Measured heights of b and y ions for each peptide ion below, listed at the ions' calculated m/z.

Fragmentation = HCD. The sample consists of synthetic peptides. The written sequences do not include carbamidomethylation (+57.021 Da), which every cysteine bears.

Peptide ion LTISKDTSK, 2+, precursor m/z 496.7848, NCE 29
(147.113,190) (y1),
(215.139,529) (b2),
(234.145,70) (y2),
(333.177,20) (y6++),
(335.193,200) (y3),
(389.719,490) (y7++),
(440.243,639) (y8++),
(450.219,120) (y4),
(578.314,190) (y5),
(658.377,90) (b6),
(665.346,939) (y6),
(778.430,999) (y7),
(879.478,340) (y8)

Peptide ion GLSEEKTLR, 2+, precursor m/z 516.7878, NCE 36
(171.113,260) (b2),
(175.119,200) (y1),
(258.145,100) (b3),
(259.176,10) (y4++),
(288.203,70) (y2),
(323.698,40) (y5++),
(387.187,10) (b4),
(388.219,30) (y6++),
(389.251,260) (y3),
(431.735,420) (y7++),
(488.277,60) (y8++),
(517.346,360) (y4),
(646.388,509) (y5),
(775.431,290) (y6),
(862.463,999) (y7)

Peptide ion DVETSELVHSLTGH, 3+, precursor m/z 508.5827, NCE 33
(156.077,999) (y1),
(213.098,90) (y2),
(215.103,170) (b2),
(314.146,50) (y3),
(326.164,60) (y6++),
(344.145,10) (b3),
(375.698,20) (y7++),
(427.230,40) (y4),
(432.240,60) (y8++),
(496.762,20) (y9++),
(514.262,100) (y5),
(540.278,110) (y10++),
(590.801,90) (y11++),
(651.321,140) (y6),
(655.323,100) (y12++),
(656.325,20) (b12++),
(750.389,70) (y7),
(863.473,30) (y8)

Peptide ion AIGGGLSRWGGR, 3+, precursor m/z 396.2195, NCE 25
(185.128,40) (b2),
(473.254,40) (y9++),
(501.765,999) (y10++),
(558.307,20) (y11++)

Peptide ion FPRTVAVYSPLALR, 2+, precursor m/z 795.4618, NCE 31
(175.119,999) (y1),
(245.128,74) (b2),
(288.203,84) (y2),
(359.240,42) (y3),
(401.230,326) (b3),
(467.761,32) (b8++),
(502.277,231) (b4),
(511.277,74) (b9++),
(559.803,126) (b10++),
(569.377,168) (y5),
(601.346,74) (b5),
(616.345,95) (b11++),
(651.864,95) (b12++),
(656.409,168) (y6),
(672.383,84) (b6),
(673.401,736) (y12++),
(708.406,42) (b13++),
(721.928,221) (y13++),
(771.451,231) (b7),
(819.472,421) (y7),
(918.541,252) (y8),
(934.515,147) (b8),
(989.578,473) (y9),
(1021.547,347) (b9),
(1088.646,284) (y10),
(1189.694,652) (y11),
(1231.683,126) (b11),
(1302.720,252) (b12),
(1415.805,368) (b13)